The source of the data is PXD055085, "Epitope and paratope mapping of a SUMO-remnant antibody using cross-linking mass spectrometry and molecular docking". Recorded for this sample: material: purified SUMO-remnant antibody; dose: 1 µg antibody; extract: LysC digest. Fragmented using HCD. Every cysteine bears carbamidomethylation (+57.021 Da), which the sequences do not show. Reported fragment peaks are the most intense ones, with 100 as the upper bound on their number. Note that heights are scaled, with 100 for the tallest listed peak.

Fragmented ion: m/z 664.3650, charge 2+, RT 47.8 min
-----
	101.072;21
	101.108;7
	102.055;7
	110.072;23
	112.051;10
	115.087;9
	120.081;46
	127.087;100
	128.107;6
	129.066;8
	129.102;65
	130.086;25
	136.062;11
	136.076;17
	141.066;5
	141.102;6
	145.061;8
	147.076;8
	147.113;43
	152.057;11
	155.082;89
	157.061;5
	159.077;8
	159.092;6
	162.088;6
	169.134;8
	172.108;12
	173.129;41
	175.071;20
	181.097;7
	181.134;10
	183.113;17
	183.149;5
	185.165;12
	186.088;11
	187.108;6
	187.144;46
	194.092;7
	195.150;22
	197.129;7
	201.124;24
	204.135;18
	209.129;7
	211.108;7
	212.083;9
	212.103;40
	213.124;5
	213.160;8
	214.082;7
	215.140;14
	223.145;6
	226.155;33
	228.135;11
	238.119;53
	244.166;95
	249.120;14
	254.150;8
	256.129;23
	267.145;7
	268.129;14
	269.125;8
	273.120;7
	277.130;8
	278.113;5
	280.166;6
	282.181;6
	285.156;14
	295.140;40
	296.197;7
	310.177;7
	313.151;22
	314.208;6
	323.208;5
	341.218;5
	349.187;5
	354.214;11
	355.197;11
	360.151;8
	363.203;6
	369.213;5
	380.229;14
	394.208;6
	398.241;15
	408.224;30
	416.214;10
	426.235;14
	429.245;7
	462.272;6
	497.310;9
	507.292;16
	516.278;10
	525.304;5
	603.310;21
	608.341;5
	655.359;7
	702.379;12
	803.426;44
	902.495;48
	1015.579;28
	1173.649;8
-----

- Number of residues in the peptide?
  Its length is 14 residues.

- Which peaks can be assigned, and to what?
  Imm-Q = 101.072; Imm-K = 101.108; a2 = 127.087; y1-18 = 129.102; y1-17 = 130.086; internal GT-18 = 141.066; internal SG = 145.061; internal SS-28 = 147.076; y1 = 147.113; b2 = 155.082; internal SS-18 = 157.061; internal GT = 159.077; internal VT-28 = 173.129; internal SS = 175.071; internal VT-18 = 183.113; internal LV-28 = 185.165; internal GQ = 186.088; internal VS = 187.108; internal TL-28 = 187.144; b3-18 = 194.092; internal TL-18 = 197.129; internal VT = 201.124; b3 = 212.103; internal LV = 213.160; internal TL = 215.140; y2-18 = 226.155; internal PGT-18 = 238.119; y2 = 244.166; internal PGT = 256.129; internal SGQ = 273.120; a4 = 285.156; b4-18 = 295.140; internal TLV-18 = 296.197; b4 = 313.151; internal TLV = 314.208; y3-18 = 354.214; y3-17 = 355.197; internal SSGQ = 360.151; internal PGTL = 369.213; a5 = 398.241; b5-18 = 408.224; b5 = 426.235; y4 = 429.245; a6 = 497.310; b6-18 = 507.292; y5 = 516.278; b6 = 525.304; y6 = 603.310; b7-18 = 608.341; prec-18^2 = 655.359; y7 = 702.379; y8 = 803.426; y9 = 902.495; y10 = 1015.579; y12 = 1173.649

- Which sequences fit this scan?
  GPGTLVTVSSGQPK
ID confidence: 99%

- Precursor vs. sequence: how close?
  Taking 664.3644 as the calculated m/z, the error equals +0.8 ppm.

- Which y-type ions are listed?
  y1, y2, y4, y5, y6, y7, y8, y9, y10 and y12.